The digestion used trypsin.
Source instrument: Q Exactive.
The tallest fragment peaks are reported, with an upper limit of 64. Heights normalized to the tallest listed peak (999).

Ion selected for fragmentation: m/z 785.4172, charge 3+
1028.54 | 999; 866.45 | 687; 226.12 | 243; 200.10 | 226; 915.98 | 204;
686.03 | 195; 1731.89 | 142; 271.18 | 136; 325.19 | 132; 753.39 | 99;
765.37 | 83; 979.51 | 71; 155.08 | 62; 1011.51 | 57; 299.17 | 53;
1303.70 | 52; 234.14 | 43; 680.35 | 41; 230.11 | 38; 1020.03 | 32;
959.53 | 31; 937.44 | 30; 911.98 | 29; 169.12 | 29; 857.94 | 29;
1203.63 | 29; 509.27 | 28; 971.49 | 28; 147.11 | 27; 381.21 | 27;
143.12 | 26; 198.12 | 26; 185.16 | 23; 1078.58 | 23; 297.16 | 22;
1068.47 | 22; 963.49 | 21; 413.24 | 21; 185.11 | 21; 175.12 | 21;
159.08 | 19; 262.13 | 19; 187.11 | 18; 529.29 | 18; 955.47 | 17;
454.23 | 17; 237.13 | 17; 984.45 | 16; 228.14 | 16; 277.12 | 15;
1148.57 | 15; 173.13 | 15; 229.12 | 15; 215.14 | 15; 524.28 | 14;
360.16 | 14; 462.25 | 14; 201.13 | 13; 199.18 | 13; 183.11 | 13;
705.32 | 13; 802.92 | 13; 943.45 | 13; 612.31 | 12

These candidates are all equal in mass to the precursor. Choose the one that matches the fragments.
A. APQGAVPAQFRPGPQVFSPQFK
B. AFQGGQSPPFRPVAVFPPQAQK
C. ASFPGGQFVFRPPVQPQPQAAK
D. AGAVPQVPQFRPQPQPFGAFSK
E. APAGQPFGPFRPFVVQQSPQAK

The peptide is AGAVPQVPQFRPQPQPFGAFSK (D).

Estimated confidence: firm
Fragment ions: y1+ (147.11), y2+ (234.14), y3+ (381.21), y5+ (509.27), y7+ (753.39), y11+ (1203.63), y12++ (680.35), y15+ (1731.89), y15++ (866.45), y16++ (915.98), y18++ (1028.54), b3+ (200.10), b4+ (299.17), b6+ (524.28), y15-NH3++ (857.94), y17-NH3++ (971.49), y18-NH3++ (1020.03), a4+ (271.18), int. PQ-CO (198.12), int. PQ (226.12), int. QV (228.14), int. VPQ (325.19), int. PQFR (529.29)